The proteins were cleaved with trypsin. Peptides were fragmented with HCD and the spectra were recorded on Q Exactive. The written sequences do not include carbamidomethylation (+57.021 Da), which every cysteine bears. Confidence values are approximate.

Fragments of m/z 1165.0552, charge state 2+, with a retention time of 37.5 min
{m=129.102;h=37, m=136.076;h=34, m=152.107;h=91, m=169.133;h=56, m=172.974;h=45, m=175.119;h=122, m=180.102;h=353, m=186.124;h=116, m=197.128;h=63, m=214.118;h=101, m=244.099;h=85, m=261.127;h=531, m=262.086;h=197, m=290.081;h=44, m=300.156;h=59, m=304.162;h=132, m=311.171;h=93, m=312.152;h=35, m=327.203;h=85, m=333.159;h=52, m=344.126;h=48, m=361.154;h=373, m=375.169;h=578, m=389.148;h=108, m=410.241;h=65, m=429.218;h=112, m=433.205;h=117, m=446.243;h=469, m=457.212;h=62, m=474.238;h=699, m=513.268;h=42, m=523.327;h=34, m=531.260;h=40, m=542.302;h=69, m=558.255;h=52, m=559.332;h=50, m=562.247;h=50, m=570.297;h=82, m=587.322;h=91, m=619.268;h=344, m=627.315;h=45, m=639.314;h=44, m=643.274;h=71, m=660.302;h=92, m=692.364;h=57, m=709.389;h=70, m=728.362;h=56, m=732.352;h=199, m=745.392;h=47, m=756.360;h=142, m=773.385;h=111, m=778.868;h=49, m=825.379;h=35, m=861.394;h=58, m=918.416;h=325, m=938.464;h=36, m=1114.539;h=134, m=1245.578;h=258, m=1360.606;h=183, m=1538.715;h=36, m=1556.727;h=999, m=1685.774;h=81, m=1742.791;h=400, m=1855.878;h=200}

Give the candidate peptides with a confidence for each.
{"IM(+15.99)NVLGEPVDMK(+68.03)GEIGEEER": "firm, 99%"}

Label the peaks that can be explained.
y(1) = 175.119; NV-CO internal = 186.124; b(2)-CH4SO = 197.128; NV internal = 214.118; b(2) = 261.127; M(+15.99)N internal = 262.086; LGE internal = 300.156; y(2) = 304.162; b(3)-CH4SO = 311.171; PVD internal = 312.152; NVL internal = 327.203; M(+15.99)NV internal = 361.154; b(3) = 375.169; b(4)-CH4SO = 410.241; y(3) = 433.205; a(4) = 446.243; b(4)-NH3 = 457.212; b(4) = 474.238; b(5)-CH4SO = 523.327; y(4) = 562.247; b(5)-NH3 = 570.297; b(5) = 587.322; y(5) = 619.268; b(6)-NH3 = 627.315; PVDMK(+68.03) internal = 639.314; b(7)-CH4SO = 709.389; y(6) = 732.352; a(7) = 745.392; b(7)-NH3 = 756.360; b(7) = 773.385; y(13)^2+ = 778.868; y(7) = 861.394; y(8) = 918.416; y(9) = 1114.539; y(10) = 1245.578; y(11) = 1360.606; y(13)-H2O = 1538.715; y(13) = 1556.727; y(14) = 1685.774; y(15) = 1742.791; y(16) = 1855.878